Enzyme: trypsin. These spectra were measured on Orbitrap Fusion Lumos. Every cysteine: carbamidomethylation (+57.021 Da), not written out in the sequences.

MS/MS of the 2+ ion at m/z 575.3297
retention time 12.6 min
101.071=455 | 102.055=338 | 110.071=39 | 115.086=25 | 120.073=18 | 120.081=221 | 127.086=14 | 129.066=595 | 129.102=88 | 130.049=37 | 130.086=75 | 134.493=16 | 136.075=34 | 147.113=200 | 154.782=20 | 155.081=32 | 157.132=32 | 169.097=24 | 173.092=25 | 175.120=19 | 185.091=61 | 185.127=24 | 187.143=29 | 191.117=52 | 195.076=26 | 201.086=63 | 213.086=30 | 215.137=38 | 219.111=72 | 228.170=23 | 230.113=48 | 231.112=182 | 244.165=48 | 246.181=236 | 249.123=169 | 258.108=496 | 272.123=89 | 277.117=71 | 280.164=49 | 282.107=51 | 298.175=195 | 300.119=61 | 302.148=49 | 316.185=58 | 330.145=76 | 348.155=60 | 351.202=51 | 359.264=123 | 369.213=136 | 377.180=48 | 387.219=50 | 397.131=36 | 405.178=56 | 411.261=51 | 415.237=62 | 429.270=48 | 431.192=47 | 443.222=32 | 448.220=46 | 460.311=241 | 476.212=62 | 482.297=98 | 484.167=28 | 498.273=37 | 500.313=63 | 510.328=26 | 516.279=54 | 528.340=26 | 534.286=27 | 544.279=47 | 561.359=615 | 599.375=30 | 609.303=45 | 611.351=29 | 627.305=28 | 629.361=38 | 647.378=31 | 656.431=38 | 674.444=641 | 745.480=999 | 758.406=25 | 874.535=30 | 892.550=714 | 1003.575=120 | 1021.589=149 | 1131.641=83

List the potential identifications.
* GAEFALTTIVK - 0.99

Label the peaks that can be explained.
147.113 (y1), 246.181 (y2), 359.264 (y3), 460.311 (y4), 561.359 (y5), 674.444 (y6), 745.480 (y7), 892.550 (y8), 1021.589 (y9), 129.066 (b2), 258.108 (b3), 405.178 (b4), 476.212 (b5), 129.102 (y1-H2O), 130.086 (y1-NH3), 228.170 (y2-H2O), 656.431 (y6-H2O), 874.535 (y8-H2O), 1003.575 (y9-H2O), 101.071 (a2), 230.113 (a3), 377.180 (a4), 448.220 (a5), 157.132 (internal AL-CO), 173.092 (internal AE-CO), 185.127 (internal AL), 187.143 (internal LT-CO), 191.117 (internal FA-CO), 201.086 (internal AE), 215.137 (internal LT), 219.111 (internal FA), 249.123 (internal EF-CO), 277.117 (internal EF), 298.175 (internal LTT-H2O), 316.185 (internal LTT), 330.145 (internal AEF-H2O), 348.155 (internal AEF), 429.270 (internal LTTI), 102.055 (E immonium), 120.081 (F immonium)

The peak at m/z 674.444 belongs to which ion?
At m/z 674.444 the ion is y6, which denotes the last 6 residues (LTTIVK), charge 1+.